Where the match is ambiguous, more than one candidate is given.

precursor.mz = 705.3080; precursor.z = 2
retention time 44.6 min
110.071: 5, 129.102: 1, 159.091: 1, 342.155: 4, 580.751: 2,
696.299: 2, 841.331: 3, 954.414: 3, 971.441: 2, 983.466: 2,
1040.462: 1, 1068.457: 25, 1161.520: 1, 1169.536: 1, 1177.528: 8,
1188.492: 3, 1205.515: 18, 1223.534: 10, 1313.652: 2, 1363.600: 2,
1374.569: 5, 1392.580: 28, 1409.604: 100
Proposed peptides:
1. (-17.03)-QEADREELNHW, 99%
Chemical formula: C60H84N18O22 | Theoretical neutral mass: 1408.6008 Da | Precursor error: +0.5 ppm | Share of listed intensity explained: 77% | Bond coverage: 6 of 10 | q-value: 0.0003 | Protein: Protein CBFA2T3 (CBFA2T3, O75081) | Observed mass: 1408.601 Da
Fragment assignments: 110.071 (H immonium) | 159.091 (W immonium) | 342.155 (y2) | 696.299 (precursor-H2O++) | 841.331 (b7) | 954.414 (b8) | 983.466 (y7) | 1040.462 (a9) | 1068.457 (b9) | 1169.536 (y9) | 1177.528 (a10) | 1188.492 (b10-NH3) | 1205.515 (b10) | 1409.604 (precursor)

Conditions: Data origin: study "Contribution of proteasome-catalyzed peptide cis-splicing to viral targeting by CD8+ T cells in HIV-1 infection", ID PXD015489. The sample derives from Homo sapiens. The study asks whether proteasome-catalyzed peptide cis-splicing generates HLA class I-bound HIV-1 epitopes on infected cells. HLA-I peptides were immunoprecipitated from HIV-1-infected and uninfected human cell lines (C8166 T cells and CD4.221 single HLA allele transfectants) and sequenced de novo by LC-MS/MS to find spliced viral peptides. Conditions of this sample: strain: C8166; material: T cell line cells; treatment: uninfected; extract: HLA class I-bound peptides (W6/32 immunoprecipitation). Digestion enzyme: none used. Instrument | Orbitrap Fusion Lumos.